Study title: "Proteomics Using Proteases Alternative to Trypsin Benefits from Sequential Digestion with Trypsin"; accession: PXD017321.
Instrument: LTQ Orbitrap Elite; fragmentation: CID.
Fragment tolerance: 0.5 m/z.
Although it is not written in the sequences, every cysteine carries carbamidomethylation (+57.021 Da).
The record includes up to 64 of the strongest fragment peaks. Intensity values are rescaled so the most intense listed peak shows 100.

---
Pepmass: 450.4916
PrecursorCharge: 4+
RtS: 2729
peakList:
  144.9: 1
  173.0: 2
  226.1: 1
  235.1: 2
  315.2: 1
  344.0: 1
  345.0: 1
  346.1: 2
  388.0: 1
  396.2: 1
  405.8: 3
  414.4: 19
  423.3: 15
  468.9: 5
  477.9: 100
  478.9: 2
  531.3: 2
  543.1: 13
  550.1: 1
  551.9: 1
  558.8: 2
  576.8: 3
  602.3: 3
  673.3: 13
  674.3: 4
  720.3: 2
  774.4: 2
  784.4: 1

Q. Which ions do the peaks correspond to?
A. y6 (720.3); y8(2+) +PH (477.9); y15(3+) (543.1); y16(3+) +T (576.8); b2 +AT (173.0); b7 (602.3); b9(2+) +KD (423.3); b11-H2O(2+) (531.3); b9-H2O(2+) or b5 (414.4)

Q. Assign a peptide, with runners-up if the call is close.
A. ATAAVTSKDPHFQKVAQ
Probability correct: 0.99

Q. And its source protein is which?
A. 3'(2'),5'-bisphosphate nucleotidase (tol1, O94505), residues 337 to 353.

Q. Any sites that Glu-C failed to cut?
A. It has none.

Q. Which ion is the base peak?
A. mz=477.9; ion=y8(2+); description=the last 8 residues (PHFQKVAQ), charge 2+

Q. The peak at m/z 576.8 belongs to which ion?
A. The ion observed at m/z 576.8 is y16(3+). It represents the last 16 residues (TAAVTSKDPHFQKVAQ), charge 3+.